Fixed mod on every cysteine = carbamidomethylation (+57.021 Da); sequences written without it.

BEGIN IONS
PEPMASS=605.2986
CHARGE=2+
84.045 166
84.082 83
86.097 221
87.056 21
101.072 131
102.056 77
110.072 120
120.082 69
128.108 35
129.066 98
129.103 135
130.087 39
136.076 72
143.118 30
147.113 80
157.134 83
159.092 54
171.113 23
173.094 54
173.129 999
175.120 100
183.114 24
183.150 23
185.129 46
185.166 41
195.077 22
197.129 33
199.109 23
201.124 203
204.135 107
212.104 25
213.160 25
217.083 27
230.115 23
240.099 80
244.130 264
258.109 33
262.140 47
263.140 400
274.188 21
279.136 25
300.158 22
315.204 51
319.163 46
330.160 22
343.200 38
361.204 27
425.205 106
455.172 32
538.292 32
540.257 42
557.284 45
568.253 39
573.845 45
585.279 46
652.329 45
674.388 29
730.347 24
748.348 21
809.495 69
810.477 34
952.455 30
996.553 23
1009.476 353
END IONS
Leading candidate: TVGGGWNIYDK
Estimated probability: 99%
Chemical formula: C55H80N14O17
Precursor mass error: +0.0 ppm
Matched intensity: 53%
Neutral mass: 1208.583 Da
Residues the ladder does not order: T1-V2, G4-W6
Labelled peaks:
84.082 → imm(K-NH3)
86.097 → imm(L/I)
87.056 → imm(N)
129.103 → y1-H2O
130.087 → y1-NH3
136.076 → imm(Y)
147.113 → y1
159.092 → imm(W)
173.129 → a2
183.114 → b2-H2O
201.124 → b2
244.130 → y2-H2O
262.140 → y2
425.205 → y3
538.292 → y4
540.257 → b6-H2O
652.329 → y5
952.455 → y8
1009.476 → y9

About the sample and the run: Origin (species): Streptomyces rimosus subsp. rimosus. Sample details: material: cells. For digestion, trypsin was used. The mass spectrometer was Q Exactive HF. Fragment m/z values are singly charged equivalents where a charge could be assigned, and as recorded otherwise.